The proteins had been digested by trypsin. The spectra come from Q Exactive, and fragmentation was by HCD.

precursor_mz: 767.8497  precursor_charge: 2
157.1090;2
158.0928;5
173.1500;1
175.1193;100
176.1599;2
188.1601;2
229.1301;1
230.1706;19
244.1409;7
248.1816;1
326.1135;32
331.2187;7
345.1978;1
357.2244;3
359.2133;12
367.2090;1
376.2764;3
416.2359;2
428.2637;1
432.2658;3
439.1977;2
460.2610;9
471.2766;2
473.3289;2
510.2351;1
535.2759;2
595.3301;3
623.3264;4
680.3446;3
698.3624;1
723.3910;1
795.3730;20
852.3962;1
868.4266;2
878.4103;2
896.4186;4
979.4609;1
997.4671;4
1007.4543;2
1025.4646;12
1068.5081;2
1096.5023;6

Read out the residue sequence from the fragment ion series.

The 2+ precursor ion, m/z 767.8497, has neutral mass 1533.685 Da.

y series read C-terminus first; origin at water plus a proton (19.018):
y1 175.1193: +156.1015 = R
y2 326.1135: +150.9942 = C(+47.98)
y3 439.1977: +113.0842 = L/I
y4 510.2351: +71.0374 = A
Between the last y ion and the whole peptide (MH+): 1024.46 = an unresolved gap

b ladder as read from the N-terminus, with a proton (1.007) as the base:
b1 359.2133: +358.2060 = E with the terminal +229.16
b2 460.2610: +101.0477 = T
b3 623.3264: +163.0654 = Y
b4 680.3446: +57.0182 = G
b5 795.3730: +115.0284 = D
b6 896.4186: +101.0456 = T
b7 1025.4646: +129.0460 = E
b8 1096.5023: +71.0377 = A
Gap between the last b ion and the whole peptide (MH+, less water): 420.18 = an unresolved gap

The matching sequence is (tmt)-ETYGDTEAIC(triox)R, which has a calculated mass of 1533.682 Da. These steps cannot tell L from I.

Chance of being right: 0.90
Assignments: 175.1193 y1, 326.1135 y2, 439.1977 y3, 510.2351 y4, 359.2133 b1, 460.2610 b2, 623.3264 b3, 680.3446 b4, 795.3730 b5, 896.4186 b6, 1025.4646 b7, 1096.5023 b8, 157.1090 y1-H2O, 158.0928 y1-NH3, 878.4103 b6-H2O, 1007.4543 b7-H2O, 331.2187 a1, 432.2658 a2, 595.3301 a3, 868.4266 a6, 997.4671 a7, 1068.5081 a8, 230.1706 whole tag